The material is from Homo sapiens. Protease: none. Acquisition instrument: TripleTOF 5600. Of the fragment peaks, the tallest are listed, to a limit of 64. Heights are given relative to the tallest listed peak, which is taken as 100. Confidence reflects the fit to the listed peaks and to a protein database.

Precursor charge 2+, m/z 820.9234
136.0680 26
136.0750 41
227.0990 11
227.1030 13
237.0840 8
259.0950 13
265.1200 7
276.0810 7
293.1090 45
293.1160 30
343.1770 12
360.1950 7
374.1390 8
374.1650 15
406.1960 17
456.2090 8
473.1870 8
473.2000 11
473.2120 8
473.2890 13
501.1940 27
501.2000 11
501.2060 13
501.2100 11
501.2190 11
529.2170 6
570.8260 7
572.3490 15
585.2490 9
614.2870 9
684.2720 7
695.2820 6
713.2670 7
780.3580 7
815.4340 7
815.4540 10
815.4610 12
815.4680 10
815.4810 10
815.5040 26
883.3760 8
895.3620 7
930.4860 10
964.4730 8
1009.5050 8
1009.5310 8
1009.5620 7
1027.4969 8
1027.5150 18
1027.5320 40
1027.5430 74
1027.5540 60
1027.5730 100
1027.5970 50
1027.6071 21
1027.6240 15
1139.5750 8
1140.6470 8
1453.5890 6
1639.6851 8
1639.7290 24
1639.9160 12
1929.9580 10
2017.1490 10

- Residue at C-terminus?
  The residue is arginine (R).

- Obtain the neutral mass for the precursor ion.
  1639.832 Da, from (m/z − 1.00728) × 2.

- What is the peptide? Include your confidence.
  (pyro)-QPYELPDGSVVINAR
Reliability: secure

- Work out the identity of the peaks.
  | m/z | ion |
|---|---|
| 136.0750 | imm Y |
| 343.1770 | y3-NH3 |
| 360.1950 | y3 |
| 406.1960 | int YEL |
| 456.2090 | int PDGSV |
| 473.2000 | a4 |
| 473.2890 | y4 |
| 501.2000 | b4 |
| 570.8260 | y11^2 |
| 572.3490 | y5 |
| 614.2870 | b5 |
| 815.4680 | y8 |
| 883.3760 | b8 |
| 930.4860 | y9 |
| 1009.5310 | y10-H2O |
| 1027.5540 | y10 |
| 1140.6470 | y11 |

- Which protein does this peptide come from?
  Sialidase-1 (NEU1, Q99519), residues 266 to 280.

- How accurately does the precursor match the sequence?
  Theoretical m/z = 820.9176, thus error = +7.1 ppm.